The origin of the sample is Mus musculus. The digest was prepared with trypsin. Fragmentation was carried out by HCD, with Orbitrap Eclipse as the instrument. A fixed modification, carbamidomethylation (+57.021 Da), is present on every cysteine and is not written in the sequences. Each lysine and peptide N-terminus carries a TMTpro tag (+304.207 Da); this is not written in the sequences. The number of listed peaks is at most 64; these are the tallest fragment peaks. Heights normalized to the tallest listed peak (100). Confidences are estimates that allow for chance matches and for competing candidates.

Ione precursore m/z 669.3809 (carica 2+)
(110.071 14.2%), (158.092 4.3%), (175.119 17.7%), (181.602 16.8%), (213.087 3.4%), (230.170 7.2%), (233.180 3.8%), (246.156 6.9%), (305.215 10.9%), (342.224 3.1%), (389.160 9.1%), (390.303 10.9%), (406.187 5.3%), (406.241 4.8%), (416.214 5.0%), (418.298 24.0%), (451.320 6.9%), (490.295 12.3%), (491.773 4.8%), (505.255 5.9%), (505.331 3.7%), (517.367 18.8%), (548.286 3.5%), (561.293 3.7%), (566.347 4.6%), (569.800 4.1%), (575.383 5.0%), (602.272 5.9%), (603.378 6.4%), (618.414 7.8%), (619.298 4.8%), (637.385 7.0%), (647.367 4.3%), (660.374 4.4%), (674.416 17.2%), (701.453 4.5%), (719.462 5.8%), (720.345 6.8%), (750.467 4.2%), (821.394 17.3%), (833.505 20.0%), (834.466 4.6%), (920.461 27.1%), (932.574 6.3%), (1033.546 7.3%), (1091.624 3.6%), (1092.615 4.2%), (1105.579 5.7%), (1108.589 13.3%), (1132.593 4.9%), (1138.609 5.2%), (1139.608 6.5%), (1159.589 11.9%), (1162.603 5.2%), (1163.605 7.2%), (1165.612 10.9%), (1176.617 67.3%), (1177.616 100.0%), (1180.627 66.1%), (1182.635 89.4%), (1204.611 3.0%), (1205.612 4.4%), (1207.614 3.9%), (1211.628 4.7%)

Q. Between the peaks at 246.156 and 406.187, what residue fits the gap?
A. Delta = 160.031; match: cysteine (C) with carbamidomethylation (residue mass 160.031).

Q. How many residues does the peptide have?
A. The peptide has 9 residues.

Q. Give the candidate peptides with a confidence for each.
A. LVTTNVCAR, probability 99%

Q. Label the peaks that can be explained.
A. 175.119 = y1+, 246.156 = y2+, 406.187 = y3+, 505.255 = y4+, 619.298 = y5+, 720.345 = y6+, 821.394 = y7+, 920.461 = y8+, 418.298 = b1+, 517.367 = b2+, 618.414 = b3+, 719.462 = b4+, 833.505 = b5+, 932.574 = b6+, 158.092 = y1-NH3+, 389.160 = y3-NH3+, 602.272 = y5-NH3+, 701.453 = b4-H2O+, 390.303 = a1+, 660.374 = prec-H2O++, 416.214 = internal-VTTN, 305.215 = tag ion

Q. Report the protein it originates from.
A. ATP-dependent RNA helicase DDX19A (Ddx19a, Q61655), residues 386 to 394 (not unique: other genes encoding it, 1).

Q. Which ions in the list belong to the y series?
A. y1, y2, y3, y4, y5, y6, y7 and y8.

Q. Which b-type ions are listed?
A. b1, b2, b3, b4, b5 and b6.